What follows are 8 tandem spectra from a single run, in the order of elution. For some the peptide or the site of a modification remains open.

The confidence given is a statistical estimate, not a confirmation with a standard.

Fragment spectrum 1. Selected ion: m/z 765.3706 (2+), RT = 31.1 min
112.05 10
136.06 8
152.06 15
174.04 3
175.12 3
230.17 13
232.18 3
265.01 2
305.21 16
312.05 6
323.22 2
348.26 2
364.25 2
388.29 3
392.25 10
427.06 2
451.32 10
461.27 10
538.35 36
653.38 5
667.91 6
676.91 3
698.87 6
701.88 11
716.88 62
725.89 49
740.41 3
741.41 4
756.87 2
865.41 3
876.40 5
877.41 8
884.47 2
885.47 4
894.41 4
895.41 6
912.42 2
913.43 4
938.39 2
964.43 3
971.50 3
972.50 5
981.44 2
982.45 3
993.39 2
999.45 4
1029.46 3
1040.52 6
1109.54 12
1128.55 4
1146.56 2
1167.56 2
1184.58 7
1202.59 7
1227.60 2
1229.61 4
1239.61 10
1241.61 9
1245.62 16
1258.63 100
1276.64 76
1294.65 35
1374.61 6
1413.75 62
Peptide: [TMTpro]-SS[Phospho]SGSSDSK[TMTpro] [fairly high, 85%]
Peaks accounted for:
* 538.35 = y2
* 305.21 = cleaved tag
* 461.27 = b2-H3PO4
* 451.32 = y1
* 392.25 = b1
* 1040.52 = y8-H3PO4
* 653.38 = y3
* 894.41 = b7-H3PO4
* 740.41 = y4
* 971.50 = y7
* 364.25 = a1
* 981.44 = b8-H3PO4
* 884.47 = y6

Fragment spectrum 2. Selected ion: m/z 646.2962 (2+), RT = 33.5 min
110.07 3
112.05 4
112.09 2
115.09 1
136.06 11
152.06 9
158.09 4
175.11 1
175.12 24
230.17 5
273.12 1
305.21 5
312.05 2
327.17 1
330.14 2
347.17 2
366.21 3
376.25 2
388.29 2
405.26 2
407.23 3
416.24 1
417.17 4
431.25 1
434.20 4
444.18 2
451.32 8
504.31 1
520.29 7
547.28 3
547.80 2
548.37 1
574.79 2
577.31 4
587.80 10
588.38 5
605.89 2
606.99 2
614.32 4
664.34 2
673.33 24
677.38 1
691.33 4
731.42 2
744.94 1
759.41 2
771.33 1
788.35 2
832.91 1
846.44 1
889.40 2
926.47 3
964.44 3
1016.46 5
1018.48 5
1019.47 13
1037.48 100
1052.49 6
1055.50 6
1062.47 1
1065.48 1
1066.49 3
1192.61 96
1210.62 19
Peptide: [TMTpro]-TDGS[Phospho]ISGDR [medium, 70%]; or [TMTpro]-T[Phospho]DGSISGDR [very low, 30%]
These differ only in where the modification sits.
Peaks accounted for, taking the likeliest candidate:
* 673.33 = y7-H3PO4
* 175.12 = y1
* 305.21 = cleaved tag
* 417.17 = y4-NH3
* 434.20 = y4
* 158.09 = y1-NH3
* 547.28 = y5
* 788.35 = y8-H3PO4
* 347.17 = y3
* 330.14 = y3-NH3
* 112.09 = Imm-R-NH3
* 273.12 = y2-NH3

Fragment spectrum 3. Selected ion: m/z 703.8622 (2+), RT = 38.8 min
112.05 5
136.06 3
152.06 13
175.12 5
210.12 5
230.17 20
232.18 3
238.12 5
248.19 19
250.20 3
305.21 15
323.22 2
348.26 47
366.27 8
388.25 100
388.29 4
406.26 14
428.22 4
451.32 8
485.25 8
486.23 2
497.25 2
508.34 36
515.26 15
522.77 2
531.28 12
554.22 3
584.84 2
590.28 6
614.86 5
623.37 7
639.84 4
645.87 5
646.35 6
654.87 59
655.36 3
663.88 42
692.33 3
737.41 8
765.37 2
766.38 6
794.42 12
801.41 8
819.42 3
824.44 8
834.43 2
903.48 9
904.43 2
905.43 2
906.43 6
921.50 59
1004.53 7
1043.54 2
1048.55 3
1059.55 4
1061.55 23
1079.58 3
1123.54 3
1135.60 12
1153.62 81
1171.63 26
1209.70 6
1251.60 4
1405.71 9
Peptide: [TMTpro]-T[Phospho]PSNDGK[TMTpro] [high, 99%]
Peaks accounted for:
* 654.87 = precursor-H3PO4^2
* 921.50 = y6
* 508.34 = y2
* 305.21 = cleaved tag
* 903.48 = y6-H2O
* 824.44 = y5
* 737.41 = y4
* 451.32 = y1
* 801.41 = b5-H3PO4
* 623.37 = y3
* 486.23 = b1

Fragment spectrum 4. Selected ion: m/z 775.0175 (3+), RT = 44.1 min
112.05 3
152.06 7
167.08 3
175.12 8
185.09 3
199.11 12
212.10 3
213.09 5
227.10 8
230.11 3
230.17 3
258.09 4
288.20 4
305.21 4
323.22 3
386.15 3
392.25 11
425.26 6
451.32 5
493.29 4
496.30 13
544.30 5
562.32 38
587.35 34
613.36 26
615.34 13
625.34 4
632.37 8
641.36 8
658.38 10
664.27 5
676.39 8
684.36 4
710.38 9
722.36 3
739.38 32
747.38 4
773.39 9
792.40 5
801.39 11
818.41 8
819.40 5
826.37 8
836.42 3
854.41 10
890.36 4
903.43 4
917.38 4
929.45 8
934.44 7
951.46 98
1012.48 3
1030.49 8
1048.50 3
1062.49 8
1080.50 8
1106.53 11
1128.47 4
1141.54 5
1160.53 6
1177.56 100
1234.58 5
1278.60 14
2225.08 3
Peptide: [TMTpro]-STS[Phospho]PC[Carbamidomethyl]QTPEPDNEAHIR [high, 99%]
Peaks accounted for:
* 1177.56 = y10
* 951.46 = y8
* 562.32 = b3-H3PO4
* 739.38 = y6
* 1278.60 = y11
* 496.30 = y4
* 199.11 = int(TP)
* 392.25 = b1
* 854.41 = y7
* 227.10 = int(PE)
* 1080.50 = y9
* 1062.49 = y9-H2O
* 175.12 = y1
* 934.44 = y8-NH3
* 1160.53 = y10-NH3
* 425.26 = y3
* 664.27 = int(PDNEAH)
* 213.09 = int(PD)
* 819.40 = b5-H3PO4
* 288.20 = y2
* 493.29 = b2
* 305.21 = cleaved tag
* 625.34 = y5
* 1128.47 = b7-H2O
* 917.38 = b5
* 258.09 = int(PC[Carbamidomethyl])
* 212.10 = int(QT-H2O)
* 386.15 = int(PC[Carbamidomethyl]Q)
* 230.11 = int(QT)
* 1048.50 = b7-H3PO4
* 185.09 = int(PD-CO)
* 722.36 = y6-NH3

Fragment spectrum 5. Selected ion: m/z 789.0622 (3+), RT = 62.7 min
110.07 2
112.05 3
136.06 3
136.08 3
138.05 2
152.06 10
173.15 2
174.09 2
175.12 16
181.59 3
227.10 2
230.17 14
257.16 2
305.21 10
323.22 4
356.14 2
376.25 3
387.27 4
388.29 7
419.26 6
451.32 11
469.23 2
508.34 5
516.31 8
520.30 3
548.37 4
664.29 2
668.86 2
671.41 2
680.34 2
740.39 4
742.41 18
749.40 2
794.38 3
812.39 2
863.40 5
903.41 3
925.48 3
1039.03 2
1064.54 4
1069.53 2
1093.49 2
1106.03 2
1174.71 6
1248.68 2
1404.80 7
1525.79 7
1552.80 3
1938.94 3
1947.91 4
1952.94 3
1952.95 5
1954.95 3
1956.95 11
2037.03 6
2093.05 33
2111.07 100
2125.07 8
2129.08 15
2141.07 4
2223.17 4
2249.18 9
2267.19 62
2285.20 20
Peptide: [TMTpro]-NTC[Carbamidomethyl]NS[Phospho]TEK[TMTpro]PEELVR [high, 98%]
Peaks accounted for:
* 742.41 = y6
* 175.12 = y1
* 305.21 = cleaved tag
* 516.31 = y4
* 1525.79 = b8-H3PO4
* 1404.80 = y9
* 1174.71 = y7
* 419.26 = b1
* 863.40 = b5-H3PO4
* 387.27 = y3
* 520.30 = b2
* 794.38 = b4
* 812.39 = b8^2
* 469.23 = int(PEEL)
* 356.14 = int(PEE)
* 680.34 = b3
* 257.16 = y2-NH3
* 1093.49 = b7-H3PO4

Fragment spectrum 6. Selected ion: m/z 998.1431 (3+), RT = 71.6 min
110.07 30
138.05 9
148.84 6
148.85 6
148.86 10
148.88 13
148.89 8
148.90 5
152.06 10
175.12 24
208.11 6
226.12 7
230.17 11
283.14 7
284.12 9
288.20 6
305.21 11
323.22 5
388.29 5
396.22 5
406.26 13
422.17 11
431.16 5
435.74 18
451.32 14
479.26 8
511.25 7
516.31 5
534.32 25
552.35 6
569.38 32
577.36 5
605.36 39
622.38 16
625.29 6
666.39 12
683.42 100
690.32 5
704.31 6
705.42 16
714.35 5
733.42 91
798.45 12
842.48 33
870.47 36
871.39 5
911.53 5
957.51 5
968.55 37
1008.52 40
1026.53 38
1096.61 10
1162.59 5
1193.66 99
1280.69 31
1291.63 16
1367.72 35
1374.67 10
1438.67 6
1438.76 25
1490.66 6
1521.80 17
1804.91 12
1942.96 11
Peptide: [TMTpro]-TQAQHSS[Phospho]PGEM[Oxidation]ASSPQGLDNPALLR [high, 99%]
Peaks accounted for:
* 683.42 = y6
* 1193.66 = y11
* 733.42 = b4
* 605.36 = b3
* 1026.53 = b7-H3PO4
* 968.55 = y9
* 870.47 = b5
* 1367.72 = y13
* 842.48 = a5
* 569.38 = y5
* 1280.69 = y12
* 110.07 = Imm-H
* 1438.76 = y14
* 534.32 = b2
* 175.12 = y1
* 435.74 = b5^2
* 1521.80 = y15-CH4SO
* 705.42 = a4
* 406.26 = b1
* 666.39 = y6-NH3
* 798.45 = y7
* 1804.91 = y18-CH4SO
* 305.21 = cleaved tag
* 1096.61 = y10
* 284.12 = int(PGE)
* 479.26 = b6^2
* 283.14 = int(PQG)
* 226.12 = int(PQ)
* 511.25 = int(PQGLD)
* 704.31 = b10^2
* 1490.66 = b11-CH4SO
* 552.35 = y5-NH3
* 625.29 = int(PQGLDN)
* 288.20 = y2
* 577.36 = a3
* 957.51 = b6
* 911.53 = y8
* 516.31 = b2-H2O
* 396.22 = int(PQGL)
* 431.16 = int(PGEM[Oxidation])

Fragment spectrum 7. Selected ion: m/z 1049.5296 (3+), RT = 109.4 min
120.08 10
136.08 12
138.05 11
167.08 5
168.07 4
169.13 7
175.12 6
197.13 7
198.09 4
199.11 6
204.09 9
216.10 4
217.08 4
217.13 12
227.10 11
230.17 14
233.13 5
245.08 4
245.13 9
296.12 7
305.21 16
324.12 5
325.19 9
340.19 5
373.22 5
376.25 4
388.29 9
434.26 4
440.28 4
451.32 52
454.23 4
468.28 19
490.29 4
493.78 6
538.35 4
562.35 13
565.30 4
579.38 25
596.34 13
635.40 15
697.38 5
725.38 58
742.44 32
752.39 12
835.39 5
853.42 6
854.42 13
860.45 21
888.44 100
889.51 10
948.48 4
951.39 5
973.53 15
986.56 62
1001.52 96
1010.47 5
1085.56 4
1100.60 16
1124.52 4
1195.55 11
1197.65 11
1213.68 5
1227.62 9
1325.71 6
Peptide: [TMTpro]-YQEYIPVQSGAS[Phospho]PELNPFYQK[TMTpro] [medium, 80%]; or [TMTpro]-YQEYIPVQS[Phospho]GASPELNPFYQK[TMTpro] [very low, 15%]
These differ only in where the modification sits.
Peaks accounted for, taking the likeliest candidate:
* 888.44 = b4
* 1001.52 = b5
* 986.56 = y5
* 725.38 = b3
* 451.32 = y1
* 742.44 = y3
* 579.38 = y2
* 860.45 = a4
* 468.28 = b1
* 1100.60 = y6
* 305.21 = cleaved tag
* 973.53 = a5
* 596.34 = b2
* 562.35 = y2-NH3
* 136.08 = Imm-Y
* 217.13 = int(PF-CO)
* 227.10 = int(PE)
* 1197.65 = b7
* 120.08 = Imm-F
* 889.51 = y4
* 245.13 = int(PF)
* 325.19 = int(PVQ)
* 169.13 = int(PV-CO)
* 197.13 = int(PV)
* 493.78 = y5^2
* 199.11 = int(PE-CO)
* 1325.71 = b8
* 697.38 = a3
* 340.19 = int(PEL)
* 1213.68 = y7
* 454.23 = int(PELN)
* 216.10 = int(QS)
* 198.09 = int(QS-H2O)
* 440.28 = a1

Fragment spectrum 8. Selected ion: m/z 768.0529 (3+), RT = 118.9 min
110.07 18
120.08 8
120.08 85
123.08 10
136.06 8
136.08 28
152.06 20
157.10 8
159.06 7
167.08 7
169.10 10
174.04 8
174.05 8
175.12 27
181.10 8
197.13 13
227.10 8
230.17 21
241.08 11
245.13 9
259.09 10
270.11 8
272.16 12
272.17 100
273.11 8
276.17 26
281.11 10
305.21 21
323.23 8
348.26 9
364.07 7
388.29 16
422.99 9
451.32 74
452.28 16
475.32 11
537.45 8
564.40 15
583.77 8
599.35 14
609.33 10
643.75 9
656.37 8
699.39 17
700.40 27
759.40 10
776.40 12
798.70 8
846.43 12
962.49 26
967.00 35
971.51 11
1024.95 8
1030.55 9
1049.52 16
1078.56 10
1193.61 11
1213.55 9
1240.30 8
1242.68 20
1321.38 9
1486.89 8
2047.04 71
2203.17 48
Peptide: [TMTpro]-FFTFDSLTELTSRT[Phospho]PR [fairly high, 90%]; or [TMTpro]-FFTFDSLTELTS[Phospho]RTPR [very low, 5%]
These differ only in where the modification sits.
Peaks accounted for, taking the likeliest candidate:
* 272.17 = y2
* 120.08 = Imm-F
* 967.00 = b14-H3PO4^2
* 700.40 = b3
* 175.12 = y1
* 962.49 = b5
* 305.21 = cleaved tag
* 1242.68 = y11-H3PO4
* 699.39 = y6-H3PO4
* 1049.52 = b6
* 452.28 = b1
* 599.35 = b2

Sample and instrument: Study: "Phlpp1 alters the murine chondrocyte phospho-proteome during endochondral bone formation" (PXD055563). The origin of the sample is Mus musculus. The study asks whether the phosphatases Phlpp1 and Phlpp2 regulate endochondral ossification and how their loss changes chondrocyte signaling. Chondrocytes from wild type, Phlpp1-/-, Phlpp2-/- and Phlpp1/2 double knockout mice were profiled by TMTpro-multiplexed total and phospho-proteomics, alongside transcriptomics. Sample details: material: chondrocytes; extract: phosphopeptide enriched (Fe-NTA); fraction: 02. Protease: trypsin. Acquisition was done on Orbitrap Fusion Lumos.